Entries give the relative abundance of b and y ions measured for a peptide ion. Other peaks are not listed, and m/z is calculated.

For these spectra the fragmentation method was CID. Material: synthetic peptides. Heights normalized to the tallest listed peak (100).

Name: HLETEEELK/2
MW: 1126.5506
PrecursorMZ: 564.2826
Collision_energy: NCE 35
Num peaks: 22
241.124 1 b4^2+
251.150 45 b2
260.197 27 y2
305.645 1 b5^2+
324.166 1 y5^2+
370.167 1 b6^2+
380.193 4 b3
389.239 6 y3
434.688 1 b7^2+
439.211 1 y7^2+
481.241 2 b4
491.230 1 b8^2+
495.753 1 y8^2+
518.282 12 y4
610.283 11 b5
647.325 3 y5
739.326 13 b6
748.372 25 y6
868.368 64 b7
877.415 100 y7
981.452 23 b8
990.499 45 y8

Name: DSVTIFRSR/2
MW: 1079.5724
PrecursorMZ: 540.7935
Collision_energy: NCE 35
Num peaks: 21
175.119 2 y1
203.066 1 b2
262.151 2 y2
283.164 1 y4^2+
302.135 1 b3
339.706 2 y5^2+
390.230 4 y6^2+
403.182 2 b4
410.222 1 b7^2+
418.252 1 y3
439.764 3 y7^2+
453.738 1 b8^2+
483.280 100 y8^2+
565.320 3 y4
663.335 1 b6
678.405 2 y5
779.452 2 y6
819.436 2 b7
878.521 1 y7
906.468 2 b8
965.553 1 y8

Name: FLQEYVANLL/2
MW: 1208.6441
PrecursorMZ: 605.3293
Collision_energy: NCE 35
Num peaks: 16
245.186 14 y2
261.160 2 b2
359.229 11 y3
389.218 4 b3
430.266 55 y4
518.261 16 b4
529.334 28 y5
681.324 31 b5
692.398 6 y6
780.393 100 b6
821.440 6 y7
851.430 18 b7
949.499 3 y8
965.473 28 b8
1062.583 1 y9
1078.557 17 b9

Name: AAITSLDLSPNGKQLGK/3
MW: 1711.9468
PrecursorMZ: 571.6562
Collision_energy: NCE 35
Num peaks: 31
204.134 1 y2
223.142 1 y4^2+
256.166 5 b3
287.190 1 y5^2+
317.218 1 y3
357.213 5 b4
372.722 1 y7^2+
421.248 9 y8^2+
444.245 3 b5
445.277 1 y4
464.764 7 y9^2+
521.306 8 y10^2+
557.329 5 b6
578.820 6 y11^2+
630.393 1 y6
635.362 14 y12^2+
672.356 1 b7
678.878 48 y13^2+
698.875 2 b14^2+
729.402 75 y14^2+
744.436 2 y7
755.417 1 b15^2+
783.928 1 b16^2+
785.440 1 b8
785.944 100 y15^2+
821.462 4 y16^2+
841.489 1 y8
872.472 2 b9
928.521 1 y9
969.525 1 b10
1156.632 1 y11

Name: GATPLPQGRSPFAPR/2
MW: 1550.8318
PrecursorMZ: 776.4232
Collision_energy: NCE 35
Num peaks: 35
230.114 3 b3
272.172 22 y2
327.166 3 b4
343.209 7 y3
415.735 4 y7^2+
440.250 8 b5
444.246 6 y8^2+
483.262 2 b10^2+
490.277 6 y4
508.275 3 y9^2+
537.303 2 b6
556.802 46 y10^2+
587.330 56 y5
605.322 6 b12^2+
613.344 6 y11^2+
640.841 15 b13^2+
661.870 100 y12^2+
665.362 3 b7
674.362 57 y6
689.367 7 b14^2+
712.394 38 y13^2+
722.383 9 b8
830.463 4 y7
878.484 26 b9
887.485 7 y8
965.516 27 b10
1015.543 3 y9
1062.569 6 b11
1112.596 19 y10
1209.637 29 b12
1225.680 1 y11
1280.675 89 b13
1322.733 3 y12
1377.727 24 b14
1423.781 1 y13

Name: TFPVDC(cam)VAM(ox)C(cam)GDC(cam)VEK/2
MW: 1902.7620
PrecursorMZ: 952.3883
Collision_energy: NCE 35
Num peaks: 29
276.155 1 y2
346.176 1 b3
375.224 1 y3
445.245 1 b4
535.254 3 y4
543.207 1 y9^2+
560.271 1 b5
650.281 1 y5
707.303 2 y6
720.302 1 b6
730.270 1 y12^2+
819.371 4 b7
828.330 100 y14^2+
867.333 5 y7
890.408 1 b8
1014.369 4 y8
1037.443 1 b9
1085.406 8 y9
1184.474 2 y10
1197.474 2 b10
1254.495 1 b11
1344.505 5 y11
1369.522 2 b12
1459.532 4 y12
1529.553 1 b13
1558.600 1 y13
1628.621 2 b14
1655.653 1 y14
1757.664 1 b15

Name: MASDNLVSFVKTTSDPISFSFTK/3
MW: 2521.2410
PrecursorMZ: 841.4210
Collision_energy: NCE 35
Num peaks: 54
241.634 1 y4^2+
248.160 1 y2
290.117 1 b3
315.168 1 y5^2+
395.229 1 y3
405.144 2 b4
415.226 1 y7^2+
463.753 10 y8^2+
482.261 4 y4
519.187 2 b5
521.266 2 y9^2+
615.306 10 y11^2+
629.329 6 y5
632.271 7 b6
647.329 3 b12^2+
665.830 2 y12^2+
697.853 4 b13^2+
716.361 11 y6
729.877 19 y13^2+
731.339 12 b7
741.369 6 b14^2+
779.412 15 y14^2+
798.882 21 b15^2+
818.371 13 b8
847.409 1 b16^2+
852.946 4 y15^2+
896.462 55 y16^2+
903.951 2 b17^2+
926.498 31 y8
945.996 56 y17^2+
947.467 27 b18^2+
965.440 4 b9
1021.001 3 b19^2+
1041.525 14 y9
1059.560 15 y19^2+
1064.508 10 b10
1064.517 10 b20^2+
1117.073 4 y20^2+
1128.557 20 y10
1138.051 4 b21^2+
1160.589 100 y21^2+
1188.575 4 b22^2+
1192.603 2 b11
1196.108 33 y22^2+
1229.605 4 y11
1293.651 1 b12
1330.652 7 y12
1394.698 2 b13
1458.747 1 y13
1481.730 1 b14
1596.757 1 b15
1791.916 1 y16
1806.894 1 b17
1893.926 1 b18

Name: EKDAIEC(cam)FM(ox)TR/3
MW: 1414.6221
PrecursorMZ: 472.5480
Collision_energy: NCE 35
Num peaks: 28
175.119 7 y1
187.090 2 b3^2+
212.105 2 y3^2+
222.608 1 b4^2+
258.145 2 b2
276.167 25 y2
279.150 2 b5^2+
285.639 21 y4^2+
343.671 17 b6^2+
365.654 67 y5^2+
373.172 2 b3
423.202 48 y3
423.687 48 b7^2+
430.175 100 y6^2+
444.209 12 b4
486.717 6 y7^2+
497.221 3 b8^2+
522.236 3 y8^2+
557.293 10 b5
570.270 83 y4
579.750 5 y9^2+
621.263 2 b10^2+
643.797 2 y10^2+
686.336 9 b6
730.301 62 y5
846.366 2 b7
859.344 8 y6
993.435 1 b8

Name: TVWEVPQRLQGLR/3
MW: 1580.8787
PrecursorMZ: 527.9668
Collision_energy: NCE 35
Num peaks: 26
173.116 6 y3^2+
175.119 1 y1
201.123 6 b2
288.203 1 y2
293.687 1 y5^2+
345.224 1 y3
371.738 1 y6^2+
387.203 1 b3
435.767 1 y7^2+
473.283 1 y4
484.293 7 y8^2+
516.245 3 b4
533.828 2 y9^2+
555.309 1 b9^2+
586.367 1 y5
598.349 7 y10^2+
615.314 1 b5
619.338 1 b10^2+
691.389 100 y11^2+
704.391 1 b12^2+
712.366 1 b6
742.468 1 y6
840.425 1 b7
870.527 1 y7
967.580 1 y8
996.526 1 b8

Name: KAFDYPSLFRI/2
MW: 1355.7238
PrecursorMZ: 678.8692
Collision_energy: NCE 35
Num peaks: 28
200.139 1 b2
288.203 2 y2
313.153 1 b5^2+
318.197 1 y5^2+
347.208 6 b3
361.679 1 b6^2+
366.724 1 y6^2+
405.195 1 b7^2+
435.271 4 y3
448.255 1 y7^2+
462.235 42 b4
505.769 1 y8^2+
548.355 3 y4
579.303 2 y9^2+
613.322 19 b10^2+
614.822 1 y10^2+
625.298 25 b5
635.388 6 y5
722.351 1 b6
732.440 100 y6
809.383 1 b7
895.504 95 y7
922.467 3 b8
1010.531 21 y8
1069.535 3 b9
1157.599 33 y9
1225.636 1 b10
1228.636 31 y10

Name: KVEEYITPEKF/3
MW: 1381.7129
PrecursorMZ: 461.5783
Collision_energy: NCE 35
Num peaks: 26
166.086 4 y1
212.116 1 y3^2+
228.171 1 b2
260.642 34 y4^2+
294.181 1 y2
311.166 47 y5^2+
325.163 1 b5^2+
357.213 1 b3
367.708 14 y6^2+
381.705 21 b6^2+
423.224 16 y3
432.229 94 b7^2+
449.239 1 y7^2+
486.256 2 b4
513.761 1 y8^2+
520.277 100 y4
545.277 1 b9^2+
578.282 1 y9^2+
609.324 13 b10^2+
621.324 42 y5
649.319 34 b5
734.408 3 y6
762.403 31 b6
863.451 12 b7
960.504 1 b8
1089.546 1 b9

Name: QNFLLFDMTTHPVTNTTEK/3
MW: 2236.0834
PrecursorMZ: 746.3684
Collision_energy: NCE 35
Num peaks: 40
243.109 2 b2
276.155 1 y2
347.174 1 y6^2+
377.203 1 y3
390.177 3 b3
445.235 4 y8^2+
478.251 1 y4
503.261 2 b4
513.764 7 y9^2+
564.288 2 y10^2+
592.294 1 y5
614.812 4 y11^2+
616.345 4 b5
674.821 2 b11^2+
680.332 26 y12^2+
693.341 3 y6
723.348 2 b12^2+
737.846 21 y13^2+
763.414 1 b6
792.410 1 y7
811.380 100 y14^2+
823.406 1 b14^2+
867.922 69 y15^2+
878.441 1 b7
880.427 1 b15^2+
889.463 24 y8
924.464 30 y16^2+
981.475 1 b17^2+
997.998 30 y17^2+
1009.481 1 b8
1026.521 3 y9
1045.996 1 b18^2+
1055.020 2 y18^2+
1110.529 1 b9
1127.569 1 y10
1211.577 1 b10
1228.617 1 y11
1348.635 1 b11
1359.657 1 y12
1474.684 1 y13

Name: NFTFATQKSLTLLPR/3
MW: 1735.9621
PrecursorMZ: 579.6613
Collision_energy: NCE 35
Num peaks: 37
175.119 3 y1
193.132 1 y3^2+
249.674 1 y4^2+
262.119 16 b2
272.172 11 y2
300.197 6 y5^2+
356.739 2 y6^2+
363.166 5 b3
385.256 37 y3
400.255 1 y7^2+
464.303 4 y8^2+
469.740 4 b8^2+
498.340 30 y4
513.256 23 b9^2+
528.332 15 y9^2+
569.798 20 b10^2+
578.856 1 y10^2+
599.388 66 y5
614.375 15 y11^2+
620.322 41 b11^2+
676.864 14 b12^2+
682.320 5 b6
687.909 45 y12^2+
712.472 10 y6
733.406 17 b13^2+
738.433 100 y13^2+
781.932 4 b14^2+
799.504 6 y7
810.378 2 b7
927.599 1 y8
938.473 1 b8
1025.505 4 b9
1055.657 1 y9
1138.589 4 b10
1239.637 1 b11
1352.721 1 b12
1374.810 1 y12

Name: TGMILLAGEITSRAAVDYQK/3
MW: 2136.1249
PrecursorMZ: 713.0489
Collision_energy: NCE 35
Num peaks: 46
219.621 1 y3^2+
275.171 1 y2
277.134 1 y4^2+
290.117 12 b3
362.187 1 y6^2+
403.201 10 b4
438.235 8 y3
475.756 6 y8^2+
516.285 14 b5
519.272 11 y9^2+
553.262 7 y4
569.796 8 y10^2+
626.338 9 y11^2+
629.369 20 b6
652.330 19 y5
672.371 33 b13^2+
690.859 18 y12^2+
700.406 28 b7
707.890 1 b14^2+
719.370 4 y13^2+
723.367 11 y6
743.408 19 b15^2+
754.889 76 y14^2+
757.428 8 b8
792.943 5 b16^2+
794.404 19 y7
811.431 68 y15^2+
850.456 4 b17^2+
867.973 100 y16^2+
886.470 4 b9
924.515 49 y17^2+
931.988 4 b18^2+
950.505 2 y8
990.035 12 y18^2+
996.017 8 b19^2+
999.554 4 b10
1037.537 2 y9
1100.602 3 b11
1138.585 1 y10
1187.634 1 b12
1251.669 1 y11
1343.735 1 b13
1380.712 1 y12
1414.772 1 b14
1485.809 1 b15
1699.905 1 b17